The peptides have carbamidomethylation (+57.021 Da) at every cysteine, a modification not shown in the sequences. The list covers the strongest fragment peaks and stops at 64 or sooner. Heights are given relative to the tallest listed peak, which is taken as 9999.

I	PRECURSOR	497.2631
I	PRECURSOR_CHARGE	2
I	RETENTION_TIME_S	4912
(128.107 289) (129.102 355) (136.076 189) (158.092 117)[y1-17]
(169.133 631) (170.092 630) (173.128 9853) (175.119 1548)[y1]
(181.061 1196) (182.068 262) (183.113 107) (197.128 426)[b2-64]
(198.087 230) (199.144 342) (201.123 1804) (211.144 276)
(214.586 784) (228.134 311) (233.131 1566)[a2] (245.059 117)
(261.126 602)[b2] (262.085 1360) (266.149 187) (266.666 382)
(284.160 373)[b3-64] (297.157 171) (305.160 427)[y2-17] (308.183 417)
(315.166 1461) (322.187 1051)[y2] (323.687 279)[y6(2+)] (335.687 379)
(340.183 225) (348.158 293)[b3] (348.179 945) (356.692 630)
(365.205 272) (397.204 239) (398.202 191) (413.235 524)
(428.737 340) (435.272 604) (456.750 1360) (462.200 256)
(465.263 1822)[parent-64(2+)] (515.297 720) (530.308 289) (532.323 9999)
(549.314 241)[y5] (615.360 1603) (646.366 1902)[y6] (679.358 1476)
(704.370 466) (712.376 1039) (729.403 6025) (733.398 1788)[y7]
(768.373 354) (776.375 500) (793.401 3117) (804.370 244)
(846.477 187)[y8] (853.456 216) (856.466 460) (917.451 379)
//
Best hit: M[Oxidation]ISPGAVFR
P(correct): 90%
Monoisotopic mass: 992.5113 Da | Error: +0.3 ppm | Bonds covered: 6 of 8 | Precursor neutral mass: 992.512 Da | Order not shown by the fragments: G5-V7

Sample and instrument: The sample was taken from Nautilia sp. PV-1. Conditions of this sample: strain: PV-1; material: cells; genome: NZ_CP026530. The enzyme used for digestion was trypsin. MS instrument: Q Exactive HF.